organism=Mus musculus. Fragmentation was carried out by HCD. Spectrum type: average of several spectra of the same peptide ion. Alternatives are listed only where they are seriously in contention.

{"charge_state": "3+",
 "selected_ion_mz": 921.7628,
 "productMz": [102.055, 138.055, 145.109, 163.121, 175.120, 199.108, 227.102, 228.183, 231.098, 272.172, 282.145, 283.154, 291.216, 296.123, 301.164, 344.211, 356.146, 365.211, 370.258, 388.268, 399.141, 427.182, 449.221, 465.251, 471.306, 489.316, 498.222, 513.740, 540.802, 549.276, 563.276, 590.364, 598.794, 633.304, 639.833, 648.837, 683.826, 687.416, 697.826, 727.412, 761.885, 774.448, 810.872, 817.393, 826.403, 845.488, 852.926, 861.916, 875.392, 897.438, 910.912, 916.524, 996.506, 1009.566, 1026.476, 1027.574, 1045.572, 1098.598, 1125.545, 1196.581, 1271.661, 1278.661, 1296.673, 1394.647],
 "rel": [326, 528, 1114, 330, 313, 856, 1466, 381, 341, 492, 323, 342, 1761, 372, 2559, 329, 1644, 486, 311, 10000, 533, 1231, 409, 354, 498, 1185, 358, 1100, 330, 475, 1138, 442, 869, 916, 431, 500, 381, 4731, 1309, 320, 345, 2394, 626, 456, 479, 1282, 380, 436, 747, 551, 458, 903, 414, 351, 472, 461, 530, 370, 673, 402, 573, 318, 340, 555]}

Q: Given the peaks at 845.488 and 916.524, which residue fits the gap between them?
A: It works out to 71.036, which fits alanine (A) (residue mass 71.037).

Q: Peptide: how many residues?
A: Length: 21 residues.

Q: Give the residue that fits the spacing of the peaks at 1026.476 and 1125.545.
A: Observed difference: 99.069. Matching residue: valine (V). Residue mass: 99.068.

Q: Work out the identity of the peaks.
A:
291.216,y(1)
388.268,y(2)
489.316,y(3)
590.364,y(4)
687.416,y(5)
344.211,y(5)++
774.448,y(6)
845.488,y(7)
916.524,y(8)
1045.572,y(9)
1271.661,y(11)
399.141,b(2)
897.438,b(5)
449.221,b(5)++
1026.476,b(6)
513.740,b(6)++
1125.545,b(7)
563.276,b(7)++
1196.581,b(8)
598.794,b(8)++
370.258,y(2)-H2O
471.306,y(3)-H2O
301.164,b(2)-H3PO4
1027.574,b(7)-H3PO4
1098.598,b(8)-H3PO4
633.304,b(9)-H3PO4++
1394.647,b(10)-H3PO4
697.826,b(10)-H3PO4++
810.872,b(12)-H3PO4++
875.392,b(13)-H3PO4++
910.912,b(14)-H3PO4++
199.108,internal-PT
227.102,internal-EP
356.146,internal-EPE
427.182,internal-PEEA
498.222,internal-PEEAA
727.412,internal-PK[iTRAQ4plex]EEV
102.055,imm. E
145.109,whole tag

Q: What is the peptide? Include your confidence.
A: [iTRAQ4plex]-SS[Phospho]PK[iTRAQ4plex]EEVAS[Phospho]EPEEAASPTTPK[iTRAQ4plex], probability 0.85 or [iTRAQ4plex]-S[Phospho]SPK[iTRAQ4plex]EEVAS[Phospho]EPEEAASPTTPK[iTRAQ4plex], probability 0.10

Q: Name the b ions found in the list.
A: b2, b5, b6, b7 and b8.

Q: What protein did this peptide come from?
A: Nucleolar protein 56 (Nop56, Q9D6Z1), residues 528 to 548.

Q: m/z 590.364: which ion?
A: Peak at m/z 590.364, assigned y(4): the last 4 residues (TTPK), charge 1+.